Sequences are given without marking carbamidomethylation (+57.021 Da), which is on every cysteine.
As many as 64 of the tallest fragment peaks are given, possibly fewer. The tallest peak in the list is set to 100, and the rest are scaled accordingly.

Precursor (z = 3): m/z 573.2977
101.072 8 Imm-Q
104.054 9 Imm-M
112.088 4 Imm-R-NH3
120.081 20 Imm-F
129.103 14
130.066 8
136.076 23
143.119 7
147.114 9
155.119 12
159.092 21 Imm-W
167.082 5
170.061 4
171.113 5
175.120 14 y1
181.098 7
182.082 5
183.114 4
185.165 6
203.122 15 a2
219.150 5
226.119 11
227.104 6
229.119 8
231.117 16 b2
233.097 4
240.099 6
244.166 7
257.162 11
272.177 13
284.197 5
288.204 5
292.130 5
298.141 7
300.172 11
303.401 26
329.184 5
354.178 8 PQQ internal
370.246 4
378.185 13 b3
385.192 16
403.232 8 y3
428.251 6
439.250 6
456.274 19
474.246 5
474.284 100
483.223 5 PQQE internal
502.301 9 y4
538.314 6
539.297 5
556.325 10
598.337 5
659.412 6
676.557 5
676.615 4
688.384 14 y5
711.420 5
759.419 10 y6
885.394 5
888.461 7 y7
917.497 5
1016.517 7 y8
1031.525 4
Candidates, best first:
1. VMFVPQQEAWVVER (99%)
Modifications: none
Calculated monoisotopic mass: 1716.8658 Da
Cleavages seen: 9 of 13
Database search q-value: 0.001
Protein: SD03319p (Stoml2, Q8T3K9)
Residues: 46-59
Protein's organism: Drosophila melanogaster
Precursor neutral mass: 1716.871 Da
Termini: one end was not made by the enzyme
Stretches of unproven order: V1-M2, V4-Q6, V12-E13

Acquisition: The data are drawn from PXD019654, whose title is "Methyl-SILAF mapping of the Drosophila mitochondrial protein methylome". The analysed material came from Drosophila melanogaster. Proteins were digested with trypsin. The spectra were recorded with HCD fragmentation.